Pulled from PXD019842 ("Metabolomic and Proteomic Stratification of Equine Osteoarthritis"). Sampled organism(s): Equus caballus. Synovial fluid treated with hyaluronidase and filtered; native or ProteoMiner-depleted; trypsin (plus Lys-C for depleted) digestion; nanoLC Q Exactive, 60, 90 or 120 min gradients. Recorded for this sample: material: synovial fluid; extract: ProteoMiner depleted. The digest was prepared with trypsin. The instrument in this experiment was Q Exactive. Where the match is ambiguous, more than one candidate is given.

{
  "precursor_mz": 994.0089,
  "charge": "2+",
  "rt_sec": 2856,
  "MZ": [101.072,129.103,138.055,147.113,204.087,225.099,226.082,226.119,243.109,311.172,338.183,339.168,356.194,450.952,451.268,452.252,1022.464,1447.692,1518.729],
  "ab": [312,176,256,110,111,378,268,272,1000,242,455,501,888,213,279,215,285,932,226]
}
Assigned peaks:
* 147.113 = y1+
* 1022.464 = y9+
* 1447.692 = y13+
* 1518.729 = y14+
* 243.109 = b2+
* 356.194 = b3+
* 129.103 = y1-H2O+
* 225.099 = b2-H2O+
* 226.082 = b2-NH3+
* 338.183 = b3-H2O+
* 339.168 = b3-NH3+
* 451.268 = b4-H2O+
* 452.252 = b4-NH3+
* 101.072 = a1+
* 226.119 = internal-PQ
Best candidate: QNLLAPQTVSSEETDNLK
Estimated confidence: 90%
Monoisotopic mass: 1985.9906 Da
Mass error: +6.4 ppm
Intensity explained: 88%
Cleavages seen: 6 of 17
Taxon: Equus caballus
Observed mass: 1986.003 Da